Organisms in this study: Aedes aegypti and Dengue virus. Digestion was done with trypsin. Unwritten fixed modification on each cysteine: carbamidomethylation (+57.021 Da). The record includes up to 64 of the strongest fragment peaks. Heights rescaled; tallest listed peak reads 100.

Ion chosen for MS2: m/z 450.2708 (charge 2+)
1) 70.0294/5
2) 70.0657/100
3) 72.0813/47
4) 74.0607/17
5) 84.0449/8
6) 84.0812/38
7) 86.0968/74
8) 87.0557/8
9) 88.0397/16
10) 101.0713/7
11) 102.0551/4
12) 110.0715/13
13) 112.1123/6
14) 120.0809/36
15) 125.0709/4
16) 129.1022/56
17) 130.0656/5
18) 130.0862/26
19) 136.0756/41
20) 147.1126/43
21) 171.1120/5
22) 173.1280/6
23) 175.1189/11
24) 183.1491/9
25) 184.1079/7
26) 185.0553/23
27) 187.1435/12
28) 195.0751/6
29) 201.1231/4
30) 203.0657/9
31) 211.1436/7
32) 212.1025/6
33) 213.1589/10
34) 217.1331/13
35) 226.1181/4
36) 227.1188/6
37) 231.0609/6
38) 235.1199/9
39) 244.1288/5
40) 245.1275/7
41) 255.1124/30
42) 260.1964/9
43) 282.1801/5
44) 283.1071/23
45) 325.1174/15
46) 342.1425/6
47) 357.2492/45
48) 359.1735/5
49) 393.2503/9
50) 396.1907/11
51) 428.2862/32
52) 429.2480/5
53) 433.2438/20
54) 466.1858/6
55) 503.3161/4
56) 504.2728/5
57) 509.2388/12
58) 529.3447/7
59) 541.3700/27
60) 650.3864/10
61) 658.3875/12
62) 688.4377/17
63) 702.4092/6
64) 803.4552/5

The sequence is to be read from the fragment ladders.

The precursor at m/z 450.2708 with charge 2+ has a neutral mass of 898.527 Da.

y fragments, read from the C-terminus, starting with one water and one proton (19.018):
y1 147.1126: +128.0948 = K
y2 260.1964: +113.0838 = L/I
y3 357.2492: +97.0528 = P
y4 428.2862: +71.0370 = A
y5 541.3700: +113.0838 = L/I
y6 688.4377: +147.0677 = F
Remainder from the last y ion to MH+: 211.10 = tentatively N + P, order unknown

We read the b series from the N-terminus, starting from a proton (1.007):
b2 212.1025: +211.0952 = tentatively N + P, order unknown
b3 359.1735: +147.0710 = F

Reading, N- to C-terminus: [211.0952]FLAPLK (unresolved stretches are given as masses). Any L could be I.

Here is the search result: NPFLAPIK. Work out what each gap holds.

- NP: calculated 211.096, observed 211.0952
Total: 898.528 Da calculated, 898.527 Da from the precursor.

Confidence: 0.99
Explained peaks:
ion	m/z
immonium P	70.07
immonium K-NH3	84.08
immonium L/I	86.10
a1	87.06
immonium F	120.08
y1-H2O	129.10
y1-NH3	130.09
y1	147.11
internal PI-CO	183.15
a2	184.11
b2-NH3	195.08
internal PI	211.14
b2	212.10
internal PF-CO	217.13
internal PF	245.13
y2	260.20
internal LAP	282.18
b3-NH3	342.14
y3	357.25
b3	359.17
y7++	393.25
y4	428.29
internal PFLA	429.25
y5	541.37
y6	688.44